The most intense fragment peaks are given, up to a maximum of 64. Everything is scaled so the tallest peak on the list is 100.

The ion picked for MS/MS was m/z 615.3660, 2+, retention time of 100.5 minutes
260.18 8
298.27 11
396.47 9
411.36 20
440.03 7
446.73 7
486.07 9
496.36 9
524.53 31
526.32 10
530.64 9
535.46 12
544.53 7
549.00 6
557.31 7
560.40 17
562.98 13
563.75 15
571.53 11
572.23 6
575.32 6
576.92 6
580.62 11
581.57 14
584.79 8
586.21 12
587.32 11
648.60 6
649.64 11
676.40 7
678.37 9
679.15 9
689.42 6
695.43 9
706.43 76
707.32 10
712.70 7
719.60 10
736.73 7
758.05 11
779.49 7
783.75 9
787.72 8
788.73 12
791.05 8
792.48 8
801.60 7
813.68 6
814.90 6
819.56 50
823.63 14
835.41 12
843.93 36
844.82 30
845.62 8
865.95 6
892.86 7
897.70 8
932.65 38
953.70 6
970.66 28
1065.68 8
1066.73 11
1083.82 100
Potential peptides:
  LAILLGNQFIQ (99%)
Modifications: none; Formula: C58H96N14O15; Precursor mass error: -0.4 ppm; Matched intensity: 51%; Bonds covered: 8 of 10; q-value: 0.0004; Protein's organism: Mesomycoplasma hyopneumoniae; Precursor neutral mass: 1228.717 Da; Order not fixed by the main ion series: L1-I3
Ions assigned:
- 260.18: y2
- 535.46: y4
- 706.43: y6
- 819.56: y7
- 932.65: y8
- 298.27: b3
- 411.36: b4
- 524.53: b5
- 581.57: b6
- 695.43: b7
- 823.63: b8
- 970.66: b9
- 1083.82: b10
- 689.42: y6-NH3
- 801.60: y7-H2O
- 953.70: b9-NH3
- 1065.68: b10-H2O
- 1066.73: b10-NH3
- 707.32: y6 M+1

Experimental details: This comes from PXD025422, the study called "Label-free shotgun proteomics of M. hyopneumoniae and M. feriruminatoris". The study covers Mesomycoplasma hyopneumoniae 232 and Mycoplasma feriruminatoris. The sample: strain: 232; material: cells; medium: Hayflick medium without glucose with 0.5% sodium pyruvate; time: 48 h growth. The proteins underwent trypsin digestion. The peptide ions were fragmented by CID; the mass spectrometer was LTQ Orbitrap Velos. Fragment m/z values are accurate only to about 0.5.